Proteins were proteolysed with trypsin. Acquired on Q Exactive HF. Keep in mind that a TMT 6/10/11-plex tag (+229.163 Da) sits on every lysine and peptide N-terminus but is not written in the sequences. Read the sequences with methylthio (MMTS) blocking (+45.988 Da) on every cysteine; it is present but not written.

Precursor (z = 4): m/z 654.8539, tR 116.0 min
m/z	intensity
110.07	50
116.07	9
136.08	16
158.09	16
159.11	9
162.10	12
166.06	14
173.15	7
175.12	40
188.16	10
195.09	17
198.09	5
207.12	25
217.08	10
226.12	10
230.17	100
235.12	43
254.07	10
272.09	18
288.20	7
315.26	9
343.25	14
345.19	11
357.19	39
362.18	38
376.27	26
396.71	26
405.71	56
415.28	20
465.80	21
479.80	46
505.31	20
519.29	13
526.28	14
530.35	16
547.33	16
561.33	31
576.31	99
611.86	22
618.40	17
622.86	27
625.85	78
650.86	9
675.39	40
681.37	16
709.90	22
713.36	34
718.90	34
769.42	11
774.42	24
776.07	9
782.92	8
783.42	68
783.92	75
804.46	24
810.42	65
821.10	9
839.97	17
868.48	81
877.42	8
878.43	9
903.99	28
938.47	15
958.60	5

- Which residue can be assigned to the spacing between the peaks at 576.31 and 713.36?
  Observed difference: 137.05. Matching residue: histidine (H). Residue mass: 137.06.

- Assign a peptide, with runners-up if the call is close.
  1) IKEEYEVSELGAPHGSASVR	0.99

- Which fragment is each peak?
  y1 +R = 175.12, y5 = 519.29, y6 +G = 576.31, y7 +H = 713.36, y7^2 = 357.19, y8 +P = 810.42, y8^2 = 405.71, y10 +GA = 938.47, y11^2 +L = 526.28, b1 +I = 343.25, b3^2 +KE = 415.28, b4 +E = 958.60, b4^2 = 479.80, b5^2 +Y = 561.33, b6^2 +E = 625.85, b7^2 +V = 675.39, b8^2 +S = 718.90, b9^2 +E = 783.42, b10^2 +L = 839.97, b11^2 +G = 868.48, b12^2 +A = 903.99, y1-NH3 = 158.09, y8-H2O^2 = 396.71, b8-H2O^2 = 709.90, b9-H2O^2 = 774.42, a1 = 315.26, int HG = 195.09, int PH-CO = 207.12, int SE = 217.08, int GAP = 226.12, int PH = 235.12, H immonium = 110.07, Y immonium = 136.08, whole tag = 230.17, b9^2 M+1 = 783.92

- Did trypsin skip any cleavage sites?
  1 found, after K2.

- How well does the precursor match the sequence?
  The computed m/z is 654.8563; the error is therefore -3.7 ppm.

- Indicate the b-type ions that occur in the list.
  b1, b3, b4, b5, b6, b7, b8, b9, b10, b11 and b12.

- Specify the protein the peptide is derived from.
  Interferon-induced transmembrane protein 3 (ifitm3, P26376, Rattus norvegicus), residues 23 to 42 (shared; other genes: 3).